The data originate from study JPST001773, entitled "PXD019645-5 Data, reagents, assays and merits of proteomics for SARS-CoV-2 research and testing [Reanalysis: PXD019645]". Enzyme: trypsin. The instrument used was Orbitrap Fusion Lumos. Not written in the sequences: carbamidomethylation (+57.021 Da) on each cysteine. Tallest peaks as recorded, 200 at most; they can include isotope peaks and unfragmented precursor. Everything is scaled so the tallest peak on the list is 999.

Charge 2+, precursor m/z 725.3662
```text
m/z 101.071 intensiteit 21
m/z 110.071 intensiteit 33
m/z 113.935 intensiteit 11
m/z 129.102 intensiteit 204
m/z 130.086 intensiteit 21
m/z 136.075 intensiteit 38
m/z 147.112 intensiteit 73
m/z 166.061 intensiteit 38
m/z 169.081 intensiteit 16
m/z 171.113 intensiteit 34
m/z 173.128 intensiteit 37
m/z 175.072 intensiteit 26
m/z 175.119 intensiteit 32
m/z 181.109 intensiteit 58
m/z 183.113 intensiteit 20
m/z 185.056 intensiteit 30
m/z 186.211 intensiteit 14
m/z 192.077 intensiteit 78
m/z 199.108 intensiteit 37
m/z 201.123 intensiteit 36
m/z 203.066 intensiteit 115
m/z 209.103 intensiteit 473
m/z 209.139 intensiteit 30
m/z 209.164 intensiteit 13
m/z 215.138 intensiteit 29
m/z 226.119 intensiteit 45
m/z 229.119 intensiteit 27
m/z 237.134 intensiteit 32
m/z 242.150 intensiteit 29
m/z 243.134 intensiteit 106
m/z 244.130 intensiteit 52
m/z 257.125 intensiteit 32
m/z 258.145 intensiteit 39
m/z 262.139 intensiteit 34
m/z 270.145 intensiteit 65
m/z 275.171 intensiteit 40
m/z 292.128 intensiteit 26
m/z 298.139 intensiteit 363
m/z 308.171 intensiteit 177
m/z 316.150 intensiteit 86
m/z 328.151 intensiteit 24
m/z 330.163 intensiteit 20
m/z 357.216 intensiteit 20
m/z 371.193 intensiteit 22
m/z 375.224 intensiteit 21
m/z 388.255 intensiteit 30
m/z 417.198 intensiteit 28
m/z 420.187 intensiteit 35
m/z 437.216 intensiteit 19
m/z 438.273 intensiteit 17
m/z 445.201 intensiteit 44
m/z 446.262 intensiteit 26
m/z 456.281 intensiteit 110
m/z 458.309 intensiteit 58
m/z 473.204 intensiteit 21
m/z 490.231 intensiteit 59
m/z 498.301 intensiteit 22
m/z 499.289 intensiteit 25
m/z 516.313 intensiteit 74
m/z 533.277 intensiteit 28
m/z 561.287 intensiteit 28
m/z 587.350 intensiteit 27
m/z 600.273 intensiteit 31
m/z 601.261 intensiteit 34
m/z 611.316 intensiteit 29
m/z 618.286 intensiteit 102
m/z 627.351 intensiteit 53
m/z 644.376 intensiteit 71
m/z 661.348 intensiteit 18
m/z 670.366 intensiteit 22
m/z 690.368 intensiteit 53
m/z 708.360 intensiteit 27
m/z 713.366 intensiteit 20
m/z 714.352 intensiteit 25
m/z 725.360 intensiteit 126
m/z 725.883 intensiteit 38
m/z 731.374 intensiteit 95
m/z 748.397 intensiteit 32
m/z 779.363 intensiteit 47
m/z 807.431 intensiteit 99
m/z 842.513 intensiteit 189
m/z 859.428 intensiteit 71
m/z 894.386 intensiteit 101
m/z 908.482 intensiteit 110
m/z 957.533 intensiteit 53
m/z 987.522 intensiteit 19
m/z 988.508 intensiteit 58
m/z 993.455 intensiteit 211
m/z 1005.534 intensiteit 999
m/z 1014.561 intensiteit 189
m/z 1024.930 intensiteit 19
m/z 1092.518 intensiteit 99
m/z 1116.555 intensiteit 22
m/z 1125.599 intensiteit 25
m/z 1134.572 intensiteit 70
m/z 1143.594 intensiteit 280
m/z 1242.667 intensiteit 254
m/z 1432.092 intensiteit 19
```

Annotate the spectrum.
imm Q at 101.07; y1-H2O at 129.10; y1-NH3 at 130.09; imm Y at 136.08; y1 at 147.11; a2 at 175.07; b2-H2O at 185.06; b2 at 203.07; y2-NH3 at 258.15; y2 at 275.17; b3-H2O at 298.14; b3 at 316.15; internal EPT at 328.15; internal SLE at 330.16; y3 at 388.26; internal YQQ at 420.19; internal PTYQ at 490.23; y4-H2O at 498.30; y4-NH3 at 499.29; y4 at 516.31; internal PTYQQ at 618.29; y5-NH3 at 627.35; y5 at 644.38; precursor++ at 725.36; internal PTYQQL at 731.37; y6 at 807.43; y7 at 908.48; y8-H2O at 987.52; y8-NH3 at 988.51; y8 at 1005.53; y9 at 1134.57

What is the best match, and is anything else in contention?
* DSLEPTYQQLQK, 99%
Probably mixed in: AHVEGDGVVEGIIR (2+), giving y1 at 175.12; b2 at 209.10; b3 at 308.17; b4 at 437.22; y4 at 458.31; y5 at 587.35; y8 at 842.51; y9 at 957.53; y10 at 1014.56; y11 at 1143.59; y12 at 1242.67